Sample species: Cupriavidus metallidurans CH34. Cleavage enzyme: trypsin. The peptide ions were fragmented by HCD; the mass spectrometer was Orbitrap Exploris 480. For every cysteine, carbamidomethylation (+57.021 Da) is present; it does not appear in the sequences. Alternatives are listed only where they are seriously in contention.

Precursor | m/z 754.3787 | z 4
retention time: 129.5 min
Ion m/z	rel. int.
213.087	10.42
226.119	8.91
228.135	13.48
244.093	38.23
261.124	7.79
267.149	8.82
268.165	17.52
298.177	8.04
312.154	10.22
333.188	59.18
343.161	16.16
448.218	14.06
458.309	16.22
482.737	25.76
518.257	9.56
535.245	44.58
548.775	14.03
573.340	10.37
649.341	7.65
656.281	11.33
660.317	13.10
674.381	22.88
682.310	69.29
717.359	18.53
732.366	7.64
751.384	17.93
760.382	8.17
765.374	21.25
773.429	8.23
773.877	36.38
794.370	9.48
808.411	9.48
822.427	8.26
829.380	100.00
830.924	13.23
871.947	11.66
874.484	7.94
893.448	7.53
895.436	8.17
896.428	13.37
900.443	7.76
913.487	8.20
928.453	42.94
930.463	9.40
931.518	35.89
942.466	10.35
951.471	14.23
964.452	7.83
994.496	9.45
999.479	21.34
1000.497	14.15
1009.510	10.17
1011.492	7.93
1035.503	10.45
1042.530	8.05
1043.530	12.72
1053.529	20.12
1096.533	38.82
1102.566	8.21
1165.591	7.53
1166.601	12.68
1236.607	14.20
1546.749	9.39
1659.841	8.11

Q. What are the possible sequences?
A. TPVDENLELGHNLNITGTPAVFFSDGTR (0.99)

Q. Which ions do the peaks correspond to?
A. 333.188 y3, 448.218 y4, 535.245 y5, 682.310 y6, 829.380 y7, 928.453 y8, 999.479 y9, 1096.533 y10, 548.775 y10++, 298.177 b3, 656.281 b6, 1011.492 b9, 660.317 b12++, 1546.749 b14, 773.877 b14++, 1659.841 b15, 1236.607 y12-H2O, 765.374 b14-NH3++, 871.947 b16-H2O++, 900.443 b17-H2O++, 951.471 b18-NH3++, 1035.503 b20-NH3++, 228.135 NL internal, 244.093 EN internal, 268.165 PAV internal, 312.154 PVD internal

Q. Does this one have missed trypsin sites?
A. No, none.

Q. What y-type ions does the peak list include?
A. y3, y4, y5, y6, y7, y8, y9 and y10.

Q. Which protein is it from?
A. Thiol:disulfide interchange protein (dsbC, Q1LIG4), residues 206 to 233.